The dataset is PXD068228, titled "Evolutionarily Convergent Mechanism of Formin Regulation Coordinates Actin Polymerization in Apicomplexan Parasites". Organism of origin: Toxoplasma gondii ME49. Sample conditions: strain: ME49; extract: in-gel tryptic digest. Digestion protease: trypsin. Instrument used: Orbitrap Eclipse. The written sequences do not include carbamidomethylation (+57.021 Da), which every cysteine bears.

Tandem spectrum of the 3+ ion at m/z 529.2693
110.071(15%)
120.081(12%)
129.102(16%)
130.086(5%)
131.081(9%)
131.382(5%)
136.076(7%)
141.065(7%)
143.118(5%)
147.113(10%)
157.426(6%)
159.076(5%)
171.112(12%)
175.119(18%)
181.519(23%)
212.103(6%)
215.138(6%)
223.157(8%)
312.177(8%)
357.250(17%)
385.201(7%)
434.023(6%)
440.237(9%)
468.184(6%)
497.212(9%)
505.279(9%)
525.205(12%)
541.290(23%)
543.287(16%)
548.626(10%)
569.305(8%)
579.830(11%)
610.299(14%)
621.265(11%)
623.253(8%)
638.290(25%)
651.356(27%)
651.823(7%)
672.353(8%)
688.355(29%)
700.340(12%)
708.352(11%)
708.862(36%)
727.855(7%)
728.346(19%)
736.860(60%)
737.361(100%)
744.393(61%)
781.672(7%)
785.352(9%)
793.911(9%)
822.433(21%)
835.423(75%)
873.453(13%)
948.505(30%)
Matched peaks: 175.119: y1 | 312.177: y2 | 440.237: y3 | 541.290: y4 | 688.355: y5 | 835.423: y6 | 948.505: y7 | 543.287: y8++ | 708.352: y11++ | 736.860: y12++ | 171.112: b2 | 638.290: b6 | 727.855: y12-H2O++ | 728.346: y12-NH3++ | 621.265: b6-NH3 | 143.118: a2 | 610.299: a6 | 468.184: int(NTDH) | 110.071: imm(H) | 120.081: imm(F) | 737.361: y12++ iso1
Best candidate: LGNTDHIFFTQHR
Conf.: 0.99
Mods: none
Chemical formula: C71H104N22O20
Precursor error: +4.0 ppm
Matched intensity: 55%
Bond coverage: 10 of 12
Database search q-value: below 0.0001
Species: Toxoplasma gondii
Residues whose order the peaks leave open: N3-D5